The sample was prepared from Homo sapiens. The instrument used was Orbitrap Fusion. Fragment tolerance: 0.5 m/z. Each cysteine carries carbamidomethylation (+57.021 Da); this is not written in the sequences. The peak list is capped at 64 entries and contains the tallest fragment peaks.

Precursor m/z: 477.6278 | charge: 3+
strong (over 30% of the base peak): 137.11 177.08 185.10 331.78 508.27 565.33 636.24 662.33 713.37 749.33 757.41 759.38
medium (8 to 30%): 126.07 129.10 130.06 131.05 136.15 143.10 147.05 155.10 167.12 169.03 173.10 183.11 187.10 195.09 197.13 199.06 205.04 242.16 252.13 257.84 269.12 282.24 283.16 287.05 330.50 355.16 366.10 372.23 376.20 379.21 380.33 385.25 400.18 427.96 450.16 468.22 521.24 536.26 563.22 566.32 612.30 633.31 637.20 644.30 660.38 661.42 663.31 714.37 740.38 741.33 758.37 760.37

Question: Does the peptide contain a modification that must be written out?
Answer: Yes, as follows: a heavy SILAC label on K1, a heavy SILAC label on K7 and a heavy SILAC label on R14.

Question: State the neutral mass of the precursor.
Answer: 1429.862 Da, which is the difference m/z − 1.00728 multiplied by 3.

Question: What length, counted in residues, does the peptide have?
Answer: Its length is 14 residues.

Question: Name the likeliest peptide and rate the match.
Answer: K[Label:13C(6)15N(2)]GGDGIK[Label:13C(6)15N(2)]PPPIIGR[Label:13C(6)15N(4)] - confident

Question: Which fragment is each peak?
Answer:
* 126.07 = b3^2+
* 177.08 = b2-17
* 185.10 = y1
* 242.16 = y2
* 331.78 = y6^2+
* 355.16 = y3
* 366.10 = b4
* 380.33 = y7^2+
* 385.25 = b8^2+
* 468.22 = y4
* 536.26 = b6
* 565.33 = y5
* 566.32 = y5 M+1
* 662.33 = y6
* 663.31 = y6 M+1
* 759.38 = y7
* 760.37 = y7 M+1

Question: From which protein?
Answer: Obg-like ATPase 1 (OLA1, Q9NTK5), residues 5 to 18.

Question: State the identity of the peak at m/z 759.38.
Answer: Ion: y7. m/z: 759.38. Corresponds to the last 7 residues (PPPIIGR), charge 1+.

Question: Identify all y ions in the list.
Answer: y1, y2, y3, y4, y5, y6 and y7.

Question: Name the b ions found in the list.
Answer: b3, b4, b6 and b8.